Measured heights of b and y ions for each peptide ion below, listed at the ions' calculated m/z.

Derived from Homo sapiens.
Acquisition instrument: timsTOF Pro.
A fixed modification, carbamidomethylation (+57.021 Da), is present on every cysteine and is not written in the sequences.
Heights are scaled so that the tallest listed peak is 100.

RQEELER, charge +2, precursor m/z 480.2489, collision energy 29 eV
mz 285.167 abund 17 <b2> / mz 304.162 abund 30 <y2> / mz 414.210 abund 25 <b3> /
mz 417.246 abund 65 <y3> / mz 543.252 abund 100 <b4> / mz 546.288 abund 29 <y4> /
mz 656.336 abund 22 <b5> / mz 675.331 abund 53 <y5> / mz 785.379 abund 66 <b6> /
mz 803.389 abund 56 <y6>

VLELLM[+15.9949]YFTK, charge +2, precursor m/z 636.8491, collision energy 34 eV
mz 213.160 abund 48 <b2> / mz 248.160 abund 61 <y2> / mz 342.202 abund 39 <b3> /
mz 395.229 abund 25 <y3> / mz 455.286 abund 46 <b4> / mz 558.292 abund 100 <y4> /
mz 705.328 abund 77 <y5> / mz 715.406 abund 33 <b6> / mz 818.412 abund 61 <y6> /
mz 931.496 abund 54 <y7> / mz 1060.538 abund 52 <y8> / mz 1173.622 abund 17 <y9>

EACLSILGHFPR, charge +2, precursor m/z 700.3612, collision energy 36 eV
mz 201.087 abund 25 <b2> / mz 272.172 abund 29 <y2> / mz 361.118 abund 30 <b3> /
mz 419.240 abund 39 <y3> / mz 474.202 abund 25 <b4> / mz 556.299 abund 26 <y4> /
mz 561.234 abund 9 <b5> / mz 613.320 abund 100 <y5> / mz 674.318 abund 27 <b6> /
mz 726.405 abund 68 <y6> / mz 787.402 abund 9 <b7> / mz 839.489 abund 18 <y7> /
mz 844.423 abund 16 <b8> / mz 926.521 abund 79 <y8> / mz 981.482 abund 9 <b9> /
mz 1039.605 abund 20 <y9> / mz 1199.635 abund 4 <y10> / mz 1270.672 abund 23 <y11>

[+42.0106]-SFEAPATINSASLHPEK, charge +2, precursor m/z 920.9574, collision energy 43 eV
mz 277.118 abund 33 <b2> / mz 373.208 abund 67 <y3> / mz 406.161 abund 100 <b3> /
mz 477.198 abund 54 <b4> / mz 510.267 abund 28 <y4> / mz 574.251 abund 26 <b5> /
mz 623.351 abund 25 <y5> / mz 645.288 abund 17 <b6> / mz 710.383 abund 56 <y6> /
mz 746.336 abund 36 <b7> / mz 781.420 abund 7 <y7> / mz 859.420 abund 15 <b8> /
mz 868.452 abund 47 <y8> / mz 982.495 abund 34 <y9> / mz 1060.495 abund 41 <b10> /
mz 1095.579 abund 25 <y10> / mz 1196.627 abund 30 <y11> / mz 1267.664 abund 6 <y12> /
mz 1364.717 abund 33 <y13> / mz 1468.707 abund 23 <b14> / mz 1564.797 abund 14 <y15>

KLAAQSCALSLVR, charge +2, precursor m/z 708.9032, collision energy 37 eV
mz 242.186 abund 42 <b2> / mz 274.187 abund 37 <y2> / mz 313.223 abund 66 <b3> /
mz 384.261 abund 63 <b4> / mz 387.271 abund 38 <y3> / mz 474.303 abund 83 <y4> /
mz 512.319 abund 45 <b5> / mz 587.388 abund 91 <y5> / mz 599.351 abund 26 <b6> /
mz 658.425 abund 36 <y6> / mz 759.382 abund 16 <b7> / mz 818.455 abund 66 <y7> /
mz 830.419 abund 14 <b8> / mz 905.487 abund 100 <y8> / mz 943.503 abund 5 <b9> /
mz 1030.535 abund 11 <b10> / mz 1033.546 abund 70 <y9> / mz 1104.583 abund 77 <y10> /
mz 1143.619 abund 39 <b11> / mz 1175.620 abund 48 <y11> / mz 1288.704 abund 14 <y12>

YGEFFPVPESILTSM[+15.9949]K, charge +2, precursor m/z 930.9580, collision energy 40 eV
mz 294.148 abund 100 <y2> / mz 350.135 abund 19 <b3> / mz 482.228 abund 76 <y4> /
mz 497.203 abund 46 <b4> / mz 595.312 abund 40 <y5> / mz 644.271 abund 77 <b5> /
mz 741.324 abund 51 <b6> / mz 795.428 abund 22 <y7> / mz 840.393 abund 50 <b7> /
mz 1021.523 abund 9 <y9> / mz 1217.645 abund 75 <y11> / mz 1266.604 abund 28 <b11> /
mz 1364.713 abund 22 <y12>

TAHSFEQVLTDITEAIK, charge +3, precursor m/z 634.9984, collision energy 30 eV
mz 260.197 abund 21 <y2> / mz 310.151 abund 19 <b3> / mz 331.234 abund 21 <y3> /
mz 337.151 abund 25 <b6++> / mz 397.183 abund 26 <b4> / mz 401.180 abund 16 <b7++> /
mz 445.745 abund 50 <y8++> / mz 450.714 abund 17 <b8++> / mz 460.277 abund 24 <y4> /
mz 502.287 abund 17 <y9++> / mz 507.256 abund 22 <b9++> / mz 544.251 abund 17 <b5> /
mz 557.780 abund 31 <b10++> / mz 561.324 abund 41 <y5> / mz 615.293 abund 19 <b11++> /
mz 671.836 abund 12 <b12++> / mz 673.294 abund 27 <b6> / mz 674.408 abund 42 <y6> /
mz 722.359 abund 14 <b13++> / mz 789.435 abund 61 <y7> / mz 801.353 abund 91 <b7> /
mz 890.483 abund 100 <y8> / mz 900.421 abund 54 <b8> / mz 1003.567 abund 31 <y9> /
mz 1013.505 abund 6 <b9> / mz 1102.635 abund 3 <y10> / mz 1229.580 abund 6 <b11>

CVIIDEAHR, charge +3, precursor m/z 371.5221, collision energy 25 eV
mz 260.106 abund 38 <b2> / mz 312.178 abund 22 <y2> / mz 314.146 abund 44 <y5++> /
mz 373.190 abund 39 <b3> / mz 383.215 abund 11 <y3> / mz 512.258 abund 81 <y4> /
mz 627.284 abund 100 <y5> / mz 740.369 abund 53 <y6> / mz 853.453 abund 24 <y7>